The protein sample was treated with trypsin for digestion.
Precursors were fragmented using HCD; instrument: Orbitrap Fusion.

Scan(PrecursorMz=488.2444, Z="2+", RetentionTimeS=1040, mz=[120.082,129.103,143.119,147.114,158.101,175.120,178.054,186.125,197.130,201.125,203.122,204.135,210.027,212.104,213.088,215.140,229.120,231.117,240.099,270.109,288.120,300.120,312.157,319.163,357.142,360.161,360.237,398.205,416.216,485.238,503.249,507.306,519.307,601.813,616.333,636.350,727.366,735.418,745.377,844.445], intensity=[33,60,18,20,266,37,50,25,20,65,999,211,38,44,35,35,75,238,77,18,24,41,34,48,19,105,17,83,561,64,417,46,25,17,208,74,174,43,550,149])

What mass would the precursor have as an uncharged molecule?
M = (m/z − 1.00728) × 2 = 974.474 Da.

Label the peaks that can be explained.
129.103 y1-H2O; 147.114 y1; 186.125 y2-H2O; 201.125 IS internal; 203.122 a2; 204.135 y2; 213.088 PD internal; 229.120 VE internal; 231.117 b2; 270.109 PDG internal; 300.120 SPD internal; 319.163 y3; 357.142 SPDG internal; 360.161 b3; 398.205 y4-H2O; 416.216 y4; 485.238 y5-H2O; 503.249 y5; 616.333 y6; 727.366 y7-H2O; 745.377 y7; 844.445 y8

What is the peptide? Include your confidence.
* MVEISPDGK (secure)

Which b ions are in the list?
b2 and b3.

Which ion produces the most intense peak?
Ion: a2. m/z: 203.122. Corresponds to the first 2 residues (MV), charge 1+, minus CO.

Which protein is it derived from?
Hydrazine synthase subunit beta (kuste2859, Q1Q0T4, Kuenenia stuttgartiensis), residues 180 to 188 (not unique: other genes encoding it, 2).

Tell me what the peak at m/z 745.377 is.
Assignment for m/z 745.377: y7, i.e. the last 7 residues (EISPDGK), charge 1+.